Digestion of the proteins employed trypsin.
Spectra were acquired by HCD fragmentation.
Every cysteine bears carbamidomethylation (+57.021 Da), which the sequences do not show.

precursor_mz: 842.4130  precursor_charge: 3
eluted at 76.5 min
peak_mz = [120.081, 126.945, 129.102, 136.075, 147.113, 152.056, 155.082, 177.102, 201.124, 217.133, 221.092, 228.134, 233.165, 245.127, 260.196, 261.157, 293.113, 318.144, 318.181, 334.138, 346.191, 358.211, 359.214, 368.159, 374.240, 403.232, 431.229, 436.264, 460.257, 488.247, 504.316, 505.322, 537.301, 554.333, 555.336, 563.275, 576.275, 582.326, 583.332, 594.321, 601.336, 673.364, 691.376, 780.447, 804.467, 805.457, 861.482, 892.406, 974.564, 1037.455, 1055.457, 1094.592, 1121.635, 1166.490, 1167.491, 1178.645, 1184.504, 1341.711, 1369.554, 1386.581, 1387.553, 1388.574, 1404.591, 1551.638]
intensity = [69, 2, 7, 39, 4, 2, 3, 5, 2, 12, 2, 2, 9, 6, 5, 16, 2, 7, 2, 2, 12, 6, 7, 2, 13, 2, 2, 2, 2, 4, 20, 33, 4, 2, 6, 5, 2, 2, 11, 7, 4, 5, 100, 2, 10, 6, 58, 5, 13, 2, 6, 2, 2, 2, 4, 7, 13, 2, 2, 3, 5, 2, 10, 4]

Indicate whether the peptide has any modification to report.
Modifications to report: none.

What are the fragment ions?
y1 at 147.113 | y4 at 374.240 | y5 at 537.301 | y6 at 594.321 | y7 at 691.376 | y7 2+ at 346.191 | y8 at 804.467 | y9 at 861.482 | y10 at 974.564 | y11 at 1121.635 | y12 at 1178.645 | y13 at 1341.711 | b2 at 261.157 | b3 at 318.181 | b5 at 576.275 | b8 at 892.406 | b9 at 1055.457 | b10 at 1184.504 | b12 at 1404.591 | b13 at 1551.638 | y1-H2O at 129.102 | b9-H2O at 1037.455 | b10-H2O at 1166.490 | b10-NH3 at 1167.491 | b12-H2O at 1386.581 | b12-NH3 at 1387.553 | a2 at 233.165 | int(PG) at 155.082 | int(YG) at 221.092 | int(LGG) at 228.134 | int(YE) at 293.113 | int(PGY) at 318.144 | int(FGE) at 334.138 | int(YGF) at 368.159 | int(LPGY) at 431.229 | int(PGYLG) at 488.247 | Imm-F at 120.081 | Imm-Y at 136.075

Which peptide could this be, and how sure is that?
LFGEETTNYEYGFLGLPGYLGGK, secure, 99%

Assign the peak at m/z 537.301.
It is y5 at m/z 537.301: the last 5 residues (YLGGK), charge 1+.

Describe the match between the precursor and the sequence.
Calculation gives m/z 842.4127, hence an error of +0.4 ppm.